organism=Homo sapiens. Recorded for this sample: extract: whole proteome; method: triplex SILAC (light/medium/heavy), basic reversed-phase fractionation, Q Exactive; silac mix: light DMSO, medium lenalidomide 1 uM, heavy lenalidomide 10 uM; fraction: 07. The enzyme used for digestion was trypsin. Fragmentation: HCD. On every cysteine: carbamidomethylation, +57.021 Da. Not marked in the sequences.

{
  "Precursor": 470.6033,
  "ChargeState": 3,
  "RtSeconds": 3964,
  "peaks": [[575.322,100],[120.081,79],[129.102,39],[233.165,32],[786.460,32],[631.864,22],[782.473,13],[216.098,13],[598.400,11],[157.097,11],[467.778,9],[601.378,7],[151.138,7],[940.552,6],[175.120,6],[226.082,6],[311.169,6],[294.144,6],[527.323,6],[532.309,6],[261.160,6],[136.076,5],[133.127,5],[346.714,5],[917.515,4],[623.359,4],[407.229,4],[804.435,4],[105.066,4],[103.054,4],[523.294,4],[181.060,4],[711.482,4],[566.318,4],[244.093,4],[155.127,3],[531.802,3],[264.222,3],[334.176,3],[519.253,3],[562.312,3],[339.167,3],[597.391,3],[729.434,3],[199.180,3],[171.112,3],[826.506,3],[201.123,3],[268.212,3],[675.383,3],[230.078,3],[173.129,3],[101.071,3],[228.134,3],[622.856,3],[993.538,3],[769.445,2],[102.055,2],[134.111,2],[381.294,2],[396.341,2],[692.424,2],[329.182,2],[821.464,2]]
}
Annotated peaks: 175.120 y1 +R, 692.424 y5, 346.714 y5(2+), 821.464 y6 +E, 467.778 y7(2+) +L, 531.802 y8(2+) +Q, 575.322 y9(2+) +S, 631.864 y10(2+) +L, 261.160 b2 +FL, 562.312 y4-NH3, 804.435 y6-NH3, 917.515 y7-NH3, 523.294 y8-NH3(2+), 566.318 y9-H2O(2+), 622.856 y10-H2O(2+), 233.165 a2, 173.129 int LS-CO, 201.123 int LS, 216.098 int SQ, 311.169 int LSQ-H2O, 329.182 int LSQ, 101.071 Imm-Q, 102.055 Imm-E, 120.081 Imm-F, 623.359 y10-H2O(2+) iso1
Interpretation: FLSQLEITFRR
ID confidence: almost certain
Other contenders: none
Elemental formula: C65H104N18O17; Precursor error: +3.8 ppm; Matched intensity: 58%; Bonds covered: 7 of 10; Protein: ATP-binding cassette sub-family E member 1 (ABCE1, P61221); Residues: 558-568; Species: Homo sapiens; Neutral mass: 1408.788 Da